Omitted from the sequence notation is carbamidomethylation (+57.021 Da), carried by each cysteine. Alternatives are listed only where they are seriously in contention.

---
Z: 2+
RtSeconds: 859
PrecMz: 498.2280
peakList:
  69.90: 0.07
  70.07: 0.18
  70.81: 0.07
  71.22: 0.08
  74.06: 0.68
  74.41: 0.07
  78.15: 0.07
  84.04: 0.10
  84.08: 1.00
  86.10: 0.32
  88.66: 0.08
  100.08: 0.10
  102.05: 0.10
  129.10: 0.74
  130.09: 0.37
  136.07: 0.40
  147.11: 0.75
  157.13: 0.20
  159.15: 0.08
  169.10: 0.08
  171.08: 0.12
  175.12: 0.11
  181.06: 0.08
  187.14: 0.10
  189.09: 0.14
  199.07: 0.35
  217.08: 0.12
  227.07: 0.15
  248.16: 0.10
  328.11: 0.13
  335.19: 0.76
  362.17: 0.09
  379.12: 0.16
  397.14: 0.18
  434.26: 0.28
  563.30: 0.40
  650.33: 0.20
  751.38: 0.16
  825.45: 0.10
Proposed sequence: EDTSEVSTK
Probability correct: 99%
Modifications: none | Formula: C39H66N10O20 | Calculated mass: 994.4455 Da | Precursor error: -4.1 ppm | Cleavages seen: 7 of 8
Fragment ions: immonium T = 74.06, immonium E-H2O = 84.04, immonium K-NH3 = 84.08, a1 = 102.05, y1-H2O = 129.10, y1-NH3 = 130.09, y1 = 147.11, a2 = 217.08, b2-H2O = 227.07, y2 = 248.16, b3-H2O = 328.11, y3 = 335.19, y4 = 434.26, y5 = 563.30, y6 = 650.33, y7 = 751.38

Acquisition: The sample under study is from Saccharomyces cerevisiae. The sample: strain: S288c (ATCC 204508); material: tryptic digest of whole cells with spiked-in protein digests; spike-in mixture: sample 1. Digestion: trypsin. The fragmentation method was HCD, and the measurements were made on Q Exactive.